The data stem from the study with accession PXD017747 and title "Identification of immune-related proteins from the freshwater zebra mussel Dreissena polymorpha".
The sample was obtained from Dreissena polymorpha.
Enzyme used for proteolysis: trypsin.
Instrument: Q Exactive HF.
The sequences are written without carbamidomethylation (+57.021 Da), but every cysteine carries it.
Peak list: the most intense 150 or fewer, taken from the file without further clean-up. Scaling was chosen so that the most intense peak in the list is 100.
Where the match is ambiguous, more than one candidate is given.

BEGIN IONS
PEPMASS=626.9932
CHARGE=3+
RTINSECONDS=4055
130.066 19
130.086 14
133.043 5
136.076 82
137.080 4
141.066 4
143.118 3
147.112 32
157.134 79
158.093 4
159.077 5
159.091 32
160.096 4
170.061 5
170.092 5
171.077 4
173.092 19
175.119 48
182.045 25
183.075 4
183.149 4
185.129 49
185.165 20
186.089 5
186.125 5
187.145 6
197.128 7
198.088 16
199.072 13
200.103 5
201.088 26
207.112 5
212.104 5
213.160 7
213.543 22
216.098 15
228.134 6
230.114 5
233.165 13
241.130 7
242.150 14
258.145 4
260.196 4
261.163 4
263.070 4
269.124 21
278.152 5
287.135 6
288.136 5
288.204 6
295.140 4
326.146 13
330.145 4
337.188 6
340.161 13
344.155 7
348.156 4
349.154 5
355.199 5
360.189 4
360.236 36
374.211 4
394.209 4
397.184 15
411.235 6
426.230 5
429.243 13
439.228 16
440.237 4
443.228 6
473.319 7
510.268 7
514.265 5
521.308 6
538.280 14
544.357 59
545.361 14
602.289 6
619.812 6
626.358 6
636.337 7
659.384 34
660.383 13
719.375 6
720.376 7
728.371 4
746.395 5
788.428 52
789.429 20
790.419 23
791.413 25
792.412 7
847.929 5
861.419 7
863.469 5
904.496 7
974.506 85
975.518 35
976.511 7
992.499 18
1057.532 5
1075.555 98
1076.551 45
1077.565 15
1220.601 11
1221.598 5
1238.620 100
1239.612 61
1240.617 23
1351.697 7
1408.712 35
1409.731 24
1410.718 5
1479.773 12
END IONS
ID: IAGGTAGLYTWEDAIGKR
Chance of being right: 99%
Elemental formula: C84H131N23O26
Mass error: -3.1 ppm
Cleavages seen: 14 of 17
Order not shown by the fragments: I1-A2, G4-T5, G16-K17
Annotation: 175.119 = y1 +R | 360.236 = y3 +GK | 473.319 = y4 +I | 544.357 = y5 +A | 659.384 = y6 +D | 788.428 = y7 +E | 974.506 = y8 +W | 1075.555 = y9 +T | 538.280 = y9^2 | 1238.620 = y10 +Y | 619.812 = y10^2 | 1351.697 = y11 +L | 1408.712 = y12 +G | 1479.773 = y13 +A | 847.929 = y16^2 +GGT | 185.129 = b2 +IA | 242.150 = b3 +G | 1220.601 = b12 | 158.093 = y1-NH3 | 510.268 = b7-H2O | 157.134 = a2 | 141.066 = internal GT-H2O | 159.077 = internal GT | 173.092 = internal TA | 186.089 = internal AGG | 186.125 = internal GK | 198.088 = internal GGT-H2O | 212.104 = internal GTA-H2O | 216.098 = internal GGT | 230.114 = internal GTA | 287.135 = internal AGGT | 288.136 = internal TW | 136.076 = immonium Y | 159.091 = immonium W | 137.080 = immonium Y M+1 | 160.096 = immonium W M+1 | 545.361 = y5 M+1 | 660.383 = y6 M+1 | 789.429 = y7 M+1 | 1076.551 = y9 M+1 | 1221.598 = b12 M+1